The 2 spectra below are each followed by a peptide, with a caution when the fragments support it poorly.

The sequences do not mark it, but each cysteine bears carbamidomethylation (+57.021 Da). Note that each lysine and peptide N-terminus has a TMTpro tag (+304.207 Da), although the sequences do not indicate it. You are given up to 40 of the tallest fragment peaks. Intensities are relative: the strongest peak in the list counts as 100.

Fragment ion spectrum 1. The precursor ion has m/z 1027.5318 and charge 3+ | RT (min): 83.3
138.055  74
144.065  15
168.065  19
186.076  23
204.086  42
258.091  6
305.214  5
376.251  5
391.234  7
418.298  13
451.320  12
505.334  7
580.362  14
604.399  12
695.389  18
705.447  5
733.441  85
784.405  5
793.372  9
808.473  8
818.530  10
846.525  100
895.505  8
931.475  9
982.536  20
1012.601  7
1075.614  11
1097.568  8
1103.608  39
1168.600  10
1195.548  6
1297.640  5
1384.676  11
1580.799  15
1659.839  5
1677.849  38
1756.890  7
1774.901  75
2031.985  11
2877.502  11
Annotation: y1 at 451.320 | y2 at 580.362 | y3 at 695.389 | y4 at 808.473 | y5 at 895.505 | y6 at 982.536 | y7 at 1097.568 | y8 at 1168.600 | y9 at 1297.640 | y10 at 1384.676 | y12 at 1580.799 | y13 at 1677.849 | y14 at 1774.901 | y16 at 2031.985 | b1 at 418.298 | b2 at 505.334 | b3 at 604.399 | b4 at 733.441 | b5 at 846.525 | b7 at 1103.608 | y13-H2O at 1659.839 | y14-H2O at 1756.890 | a4 at 705.447 | a5 at 818.530 | a7 at 1075.614 | ox HexNAc fragment at 138.055 | ox HexNAc fragment at 144.065 | ox HexNAc-2H2O at 168.065 | ox HexNAc-H2O at 186.076 | ox HexNAc at 204.086 | Y0 at 2877.502 | internal PC at 258.091 | internal PPPV at 391.234 | cleaved tag at 305.214
Plausible peptides:
  LSVEIPCPPPVSEADSSIDEK, carrying O-linked sugar of composition HexNAc1 (+203.079 Da) at an undetermined site | 0.90
Measured neutral mass: 3079.574 Da

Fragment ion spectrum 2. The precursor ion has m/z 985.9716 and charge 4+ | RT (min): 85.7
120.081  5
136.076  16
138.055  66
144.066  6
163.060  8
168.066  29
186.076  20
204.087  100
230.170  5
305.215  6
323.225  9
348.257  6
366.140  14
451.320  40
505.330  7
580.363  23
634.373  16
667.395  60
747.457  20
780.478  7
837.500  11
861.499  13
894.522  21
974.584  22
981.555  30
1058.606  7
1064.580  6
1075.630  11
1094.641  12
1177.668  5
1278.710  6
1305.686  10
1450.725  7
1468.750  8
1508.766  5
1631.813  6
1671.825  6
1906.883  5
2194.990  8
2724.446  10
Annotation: none
Plausible peptides: not identified
Measured neutral mass: 3939.857 Da

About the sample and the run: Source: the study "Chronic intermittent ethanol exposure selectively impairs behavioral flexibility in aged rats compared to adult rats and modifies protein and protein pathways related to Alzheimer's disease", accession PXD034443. Sample source (organism): Rattus norvegicus. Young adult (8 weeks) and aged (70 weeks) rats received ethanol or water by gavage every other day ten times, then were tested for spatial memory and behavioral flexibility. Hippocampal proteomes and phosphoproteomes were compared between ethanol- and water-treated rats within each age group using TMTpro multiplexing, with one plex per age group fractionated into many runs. Proteins were digested with trypsin. The mass spectrometer was Q Exactive HF.